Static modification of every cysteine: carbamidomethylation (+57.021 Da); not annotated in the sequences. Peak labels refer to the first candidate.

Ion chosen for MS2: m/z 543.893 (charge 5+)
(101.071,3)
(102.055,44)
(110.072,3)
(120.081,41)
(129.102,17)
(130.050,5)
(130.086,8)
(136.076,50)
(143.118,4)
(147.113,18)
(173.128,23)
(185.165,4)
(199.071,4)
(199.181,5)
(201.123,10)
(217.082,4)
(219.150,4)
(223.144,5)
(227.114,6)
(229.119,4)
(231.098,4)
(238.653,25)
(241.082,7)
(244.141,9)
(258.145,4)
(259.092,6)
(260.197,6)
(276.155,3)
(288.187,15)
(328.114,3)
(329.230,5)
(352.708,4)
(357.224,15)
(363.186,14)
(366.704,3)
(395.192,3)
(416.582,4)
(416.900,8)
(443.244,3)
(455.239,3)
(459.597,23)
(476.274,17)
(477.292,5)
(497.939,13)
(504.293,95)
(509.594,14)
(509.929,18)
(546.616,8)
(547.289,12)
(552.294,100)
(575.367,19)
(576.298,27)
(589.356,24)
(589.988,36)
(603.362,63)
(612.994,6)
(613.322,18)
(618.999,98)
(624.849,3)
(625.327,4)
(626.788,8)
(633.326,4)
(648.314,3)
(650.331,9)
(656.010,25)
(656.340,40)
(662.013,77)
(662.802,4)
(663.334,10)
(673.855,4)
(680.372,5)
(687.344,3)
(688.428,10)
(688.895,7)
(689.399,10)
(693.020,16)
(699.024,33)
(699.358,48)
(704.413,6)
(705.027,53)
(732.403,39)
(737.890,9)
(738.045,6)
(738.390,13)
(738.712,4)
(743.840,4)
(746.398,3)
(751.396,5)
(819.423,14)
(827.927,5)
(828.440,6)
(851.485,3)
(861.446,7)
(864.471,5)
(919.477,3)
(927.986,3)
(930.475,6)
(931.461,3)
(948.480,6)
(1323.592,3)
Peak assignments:
imm E 102.055
imm F 120.081
y1-H2O 129.102
y1-NH3 130.086
imm Y 136.076
y1 147.113
ES-H2O internal 199.071
y2-NH3 201.123
ES internal 217.082
b2-NH3 227.114
VE internal 229.119
EE-CO internal 231.098
EE-H2O internal 241.082
b2 244.141
EE internal 259.092
a3 329.230
b3 357.224
b6 2+ 366.704
y10 3+ 416.582
y11 3+ 459.597
y12 3+ 497.939
b4 504.293
y13 3+ 552.294
a5 575.367
y14 3+ 589.988
b5 603.362
y15 3+ 618.999
y16 3+ 662.013
y11-NH3 2+ 680.372
y11 2+ 688.895
y6 689.399
a6 704.413
y17 3+ 705.027
b6 732.403
y12-NH3 2+ 737.890
y18 3+ 738.045
b18 3+ 738.390
y12 2+ 746.398
y13-NH3 2+ 819.423
b7 861.446
y15-NH3 2+ 919.477
y15 2+ 927.986
b8-H2O 930.475
b8-NH3 931.461
b8 948.480
Peptide call: SRIFVEESIYDEFVRRSVERAK (confident)
Bonds covered: 14 of 21
From protein: Aldehyde dehydrogenase 1A1 (ALDH1A1, P00352)
Protein positions: 307-328
Order not fixed by the main ion series: S1-R2, F13-R16, S17-V18, E19-A21

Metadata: Derived from Homo sapiens. The sample: method: Q Exactive, LC-MS/MS. The technique used to fragment the peptides was HCD.